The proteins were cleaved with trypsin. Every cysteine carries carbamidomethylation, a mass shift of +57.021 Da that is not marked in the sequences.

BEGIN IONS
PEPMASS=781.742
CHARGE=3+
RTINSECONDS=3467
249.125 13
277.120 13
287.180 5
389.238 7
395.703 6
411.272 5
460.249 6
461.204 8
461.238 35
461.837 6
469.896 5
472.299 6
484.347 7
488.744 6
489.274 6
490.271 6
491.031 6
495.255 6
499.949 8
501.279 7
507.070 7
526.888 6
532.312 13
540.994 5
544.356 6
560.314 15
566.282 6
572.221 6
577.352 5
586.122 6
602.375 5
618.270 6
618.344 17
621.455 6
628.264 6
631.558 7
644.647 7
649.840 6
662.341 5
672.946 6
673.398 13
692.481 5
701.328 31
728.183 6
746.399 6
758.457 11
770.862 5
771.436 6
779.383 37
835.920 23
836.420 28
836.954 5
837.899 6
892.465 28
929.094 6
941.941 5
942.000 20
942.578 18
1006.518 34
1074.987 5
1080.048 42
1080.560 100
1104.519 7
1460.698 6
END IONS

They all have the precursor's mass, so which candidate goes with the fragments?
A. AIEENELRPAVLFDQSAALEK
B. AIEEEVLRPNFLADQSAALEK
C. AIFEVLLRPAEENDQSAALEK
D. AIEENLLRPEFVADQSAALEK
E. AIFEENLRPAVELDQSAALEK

C

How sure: 0.99
What each peak is:
y19++ 1080.048
y14++ 779.383
b4+ 461.238
y18++ 1006.518
y13++ 701.328
y16++ 892.465
y15++ isotope 836.420
y15++ 835.920
y17++ 942.000
b8+ 942.578
y6+ 618.344
b5+ 560.314
a5+ 532.312
FE-CO internal 249.125
b6+ 673.398
FE internal 277.120
y3+ 389.238
y10+ 1104.519
y7+ 746.399
IFEV internal 489.274
y14-NH3++ 770.862